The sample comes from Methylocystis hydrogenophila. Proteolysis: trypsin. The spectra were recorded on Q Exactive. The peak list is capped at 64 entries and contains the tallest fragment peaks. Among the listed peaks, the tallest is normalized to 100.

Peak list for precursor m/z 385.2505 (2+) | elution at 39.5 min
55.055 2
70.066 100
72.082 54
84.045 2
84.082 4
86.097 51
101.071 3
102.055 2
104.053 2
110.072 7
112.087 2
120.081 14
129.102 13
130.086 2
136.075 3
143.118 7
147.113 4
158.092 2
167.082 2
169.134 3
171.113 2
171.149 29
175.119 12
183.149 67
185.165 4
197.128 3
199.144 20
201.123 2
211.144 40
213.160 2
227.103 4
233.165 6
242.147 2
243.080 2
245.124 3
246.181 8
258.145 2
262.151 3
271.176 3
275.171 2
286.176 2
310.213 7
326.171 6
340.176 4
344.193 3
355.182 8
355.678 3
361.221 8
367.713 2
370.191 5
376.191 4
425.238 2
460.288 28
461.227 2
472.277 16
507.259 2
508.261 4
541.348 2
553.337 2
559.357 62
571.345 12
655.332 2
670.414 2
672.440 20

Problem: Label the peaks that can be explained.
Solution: y1 175.119, y2 262.151, y3 361.221, y4 460.288, y5 559.357, y6 672.440, b2 211.144, b3 310.213, y1-NH3 158.092, y2-NH3 245.124, y3-NH3 344.193, y5-H2O 541.348, y5-H2O++ 271.176, a2 183.149, int(VV-CO) 171.149, int(LV-CO) 185.165, int(VV) 199.144, int(LV) 213.160, int(VVS) 286.176, Imm-P 70.066, Imm-V 72.082, Imm-L/I 86.097, Imm-R-NH3 112.087

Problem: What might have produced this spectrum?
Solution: PLVVVSR, 0.99

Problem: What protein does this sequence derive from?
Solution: D-glycerate dehydrogenase (EHO51_13890, A0A3G8M9F1, Methylocystis rosea), residues 6 to 12.

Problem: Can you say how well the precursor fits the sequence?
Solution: From the calculated m/z, 385.2502, an error of +0.9 ppm follows.

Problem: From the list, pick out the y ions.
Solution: y1, y2, y3, y4, y5 and y6.